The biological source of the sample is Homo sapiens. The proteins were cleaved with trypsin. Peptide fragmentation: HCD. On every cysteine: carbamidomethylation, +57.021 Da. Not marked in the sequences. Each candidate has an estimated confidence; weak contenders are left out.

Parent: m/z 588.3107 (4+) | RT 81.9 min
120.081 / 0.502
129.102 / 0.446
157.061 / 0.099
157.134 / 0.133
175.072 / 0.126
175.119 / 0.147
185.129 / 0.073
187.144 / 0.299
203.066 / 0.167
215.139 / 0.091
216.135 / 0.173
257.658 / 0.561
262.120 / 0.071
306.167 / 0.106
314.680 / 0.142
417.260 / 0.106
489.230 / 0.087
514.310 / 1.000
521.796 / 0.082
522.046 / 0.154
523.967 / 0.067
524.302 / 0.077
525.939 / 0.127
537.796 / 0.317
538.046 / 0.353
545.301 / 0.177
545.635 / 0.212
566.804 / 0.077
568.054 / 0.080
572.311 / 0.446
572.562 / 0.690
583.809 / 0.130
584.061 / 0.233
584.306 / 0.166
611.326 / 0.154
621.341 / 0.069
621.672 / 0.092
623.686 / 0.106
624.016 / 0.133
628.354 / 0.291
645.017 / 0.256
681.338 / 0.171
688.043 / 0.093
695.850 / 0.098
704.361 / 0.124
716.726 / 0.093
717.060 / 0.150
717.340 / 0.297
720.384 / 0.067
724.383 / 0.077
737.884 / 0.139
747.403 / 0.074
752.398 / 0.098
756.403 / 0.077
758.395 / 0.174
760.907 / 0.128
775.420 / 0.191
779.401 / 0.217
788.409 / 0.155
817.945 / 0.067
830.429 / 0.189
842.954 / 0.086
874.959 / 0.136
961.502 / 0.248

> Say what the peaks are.
120.081 F immonium; 157.134 internal-AL-CO; 175.072 a2; 175.119 y1; 185.129 internal-AL; 187.144 internal-LT-CO; 203.066 b2; 215.139 internal-LT; 216.135 internal-SK; 257.658 y4++; 262.120 internal-FN; 306.167 y5-NH3++; 314.680 y5++; 417.260 y3; 489.230 b5; 514.310 y4; 525.939 b14+++; 537.796 y18++++; 538.046 y18++++ isotope; 545.301 y13+++; 545.635 y13+++ isotope; 572.311 parent-CH4SO++++; 572.562 parent-CH4SO++++ isotope; 583.809 parent-H2O++++; 584.061 parent-NH3++++; 584.306 b6-H2O; 611.326 y5-NH3; 621.341 y15+++; 621.672 y15+++ isotope; 628.354 y5; 645.017 y16+++; 681.338 b12++; 695.850 y11-NH3++; 704.361 y11++; 716.726 y18+++; 717.060 y18+++ isotope; 717.340 b7; 737.884 b13++; 752.398 y12-NH3++; 758.395 y6-NH3; 760.907 y12++; 775.420 y6; 779.401 b14-H2O++; 788.409 b14++; 830.429 b8; 874.959 y14++

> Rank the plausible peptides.
1. SDSKALDLLDRM(+15.99)LTFNPNKR 0.99